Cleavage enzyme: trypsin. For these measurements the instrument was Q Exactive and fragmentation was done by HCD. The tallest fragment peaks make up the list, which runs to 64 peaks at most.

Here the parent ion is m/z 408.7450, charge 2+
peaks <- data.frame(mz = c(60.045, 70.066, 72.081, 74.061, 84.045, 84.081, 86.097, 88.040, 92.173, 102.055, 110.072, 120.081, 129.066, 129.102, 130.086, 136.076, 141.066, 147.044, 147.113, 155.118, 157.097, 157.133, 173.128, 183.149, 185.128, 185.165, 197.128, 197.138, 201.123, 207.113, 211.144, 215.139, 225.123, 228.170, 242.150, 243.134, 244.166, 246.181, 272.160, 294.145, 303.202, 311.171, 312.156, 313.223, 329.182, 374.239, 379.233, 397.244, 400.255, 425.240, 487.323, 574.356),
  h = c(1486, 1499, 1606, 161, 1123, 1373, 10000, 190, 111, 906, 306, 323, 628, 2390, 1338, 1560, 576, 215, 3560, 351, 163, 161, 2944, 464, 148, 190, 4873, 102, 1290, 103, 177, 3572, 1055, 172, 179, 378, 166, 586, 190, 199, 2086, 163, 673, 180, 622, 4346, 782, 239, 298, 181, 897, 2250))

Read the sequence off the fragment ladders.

Given a precursor m/z of 408.7450 and a charge of 2+, the neutral mass equals 815.475 Da.

y series from the C-terminal end, starting value H2O + H+ (19.018):
y1 147.113: +128.095 = K
y2 246.181: +99.068 = V
y3 303.202: +57.021 = G
y4 374.239: +71.037 = A
y5 487.323: +113.084 = L/I
y6 574.356: +87.033 = S
The last y ion falls 242.13 short of MH+, which corresponds to a gap consistent with E + L/I, or K + N

From these steps alone: [gap 242.13]SLAGVK. L = Leu or Ile.

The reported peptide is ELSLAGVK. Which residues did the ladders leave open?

Gap 242.13 -> EL (242.127)
The peptide's calculated mass is 815.475 Da.

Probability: 99%
Labelled peaks:
60.045	S immonium
72.081	V immonium
84.045	E-H2O immonium
84.081	K-NH3 immonium
86.097	L/I immonium
102.055	a1+
129.066	internal AG
129.102	y1-H2O+
130.086	y1-NH3+
147.113	y1+
157.097	internal GV
157.133	internal LA-CO
173.128	internal LS-CO
185.128	internal LA
201.123	internal LS
215.139	a2+
225.123	b2-H2O+
228.170	y2-H2O+
242.150	internal LAG
243.134	b2+
244.166	y5++
246.181	y2+
272.160	internal SLA
303.202	y3+
312.156	b3-H2O+
329.182	internal SLAG
374.239	y4+
425.240	b4-H2O+
487.323	y5+
574.356	y6+